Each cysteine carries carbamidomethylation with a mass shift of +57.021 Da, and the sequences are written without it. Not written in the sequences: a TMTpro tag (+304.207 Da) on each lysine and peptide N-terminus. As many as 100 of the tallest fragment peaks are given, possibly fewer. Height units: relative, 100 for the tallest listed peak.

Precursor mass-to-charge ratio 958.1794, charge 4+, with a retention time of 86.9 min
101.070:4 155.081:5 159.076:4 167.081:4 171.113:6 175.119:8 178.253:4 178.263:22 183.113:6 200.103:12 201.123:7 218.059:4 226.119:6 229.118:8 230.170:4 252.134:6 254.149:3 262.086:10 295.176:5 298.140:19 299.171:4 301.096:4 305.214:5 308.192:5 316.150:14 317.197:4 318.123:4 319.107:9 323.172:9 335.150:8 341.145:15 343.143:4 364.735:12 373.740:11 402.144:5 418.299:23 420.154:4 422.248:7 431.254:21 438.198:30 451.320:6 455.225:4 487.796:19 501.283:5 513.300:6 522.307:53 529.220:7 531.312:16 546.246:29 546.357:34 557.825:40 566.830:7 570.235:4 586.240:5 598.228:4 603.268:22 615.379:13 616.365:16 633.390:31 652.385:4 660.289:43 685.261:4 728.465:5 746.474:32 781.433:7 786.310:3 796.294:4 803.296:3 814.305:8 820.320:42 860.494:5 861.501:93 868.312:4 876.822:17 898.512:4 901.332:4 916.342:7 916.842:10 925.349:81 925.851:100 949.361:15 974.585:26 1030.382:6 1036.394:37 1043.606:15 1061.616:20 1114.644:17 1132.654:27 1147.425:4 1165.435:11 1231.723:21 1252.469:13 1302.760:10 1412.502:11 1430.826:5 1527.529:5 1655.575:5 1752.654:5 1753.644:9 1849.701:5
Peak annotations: 175.119 -> y(1); 335.150 -> y(2); 546.246 -> y(4); 603.268 -> y(5); 660.289 -> y(6); 820.320 -> y(7); 949.361 -> y(8); 1036.394 -> y(9); 1165.435 -> y(10); 1252.469 -> y(11); 1412.502 -> y(12); 1527.529 -> y(13); 1655.575 -> y(15); 876.822 -> y(16) 2+; 1849.701 -> y(17); 925.349 -> y(17) 2+; 418.299 -> b(1); 546.357 -> b(2); 633.390 -> b(3); 746.474 -> b(4); 861.501 -> b(5); 974.585 -> b(6); 1061.616 -> b(7); 1132.654 -> b(8); 1231.723 -> b(9); 1302.760 -> b(10); 1430.826 -> b(11); 318.123 -> y(2)-NH3; 529.220 -> y(4)-NH3; 586.240 -> y(5)-NH3; 803.296 -> y(7)-NH3; 1147.425 -> y(10)-H2O; 868.312 -> y(16)-NH3 2+; 916.342 -> y(17)-H2O 2+; 916.842 -> y(17)-NH3 2+; 615.379 -> b(3)-H2O; 616.365 -> b(3)-NH3; 728.465 -> b(4)-H2O; 1043.606 -> b(7)-H2O; 1114.644 -> b(8)-H2O; 155.081 -> internal-PG; 159.076 -> internal-SA; 171.113 -> internal-AV; 183.113 -> internal-SL-H2O; 200.103 -> internal-AQ; 201.123 -> internal-SL; 218.059 -> internal-CG; 226.119 -> internal-PGA; 229.118 -> internal-LD; 252.134 -> internal-PPG; 262.086 -> internal-TC; 298.140 -> internal-SLD-H2O; 299.171 -> internal-VAQ; 301.096 -> internal-TCG-H2O; 316.150 -> internal-SLD; 319.107 -> internal-TCG; 323.172 -> internal-PPGA; 341.145 -> internal-PGAD; 420.154 -> internal-TCGT; 438.198 -> internal-PPGAD; 598.228 -> internal-PPGADC; 101.070 -> imm(Q); 305.214 -> whole tag; 925.851 -> y(17) 2+ 13C
Top hit: LQSLDLSAVAQMTCGTPPGADCSESECGGPNCR
Probability correct: 99%
Calculated monoisotopic mass: 3828.6806 Da
Mass error: +2.1 ppm
Organism: Mus musculus
Neutral mass: 3828.688 Da

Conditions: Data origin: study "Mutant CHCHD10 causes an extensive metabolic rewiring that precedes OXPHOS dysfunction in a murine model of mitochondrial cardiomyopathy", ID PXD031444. The sample under study is from Mus musculus. Sample conditions: material: heart. The digestion used trypsin. Instrument and fragmentation method: Orbitrap Fusion Lumos, HCD.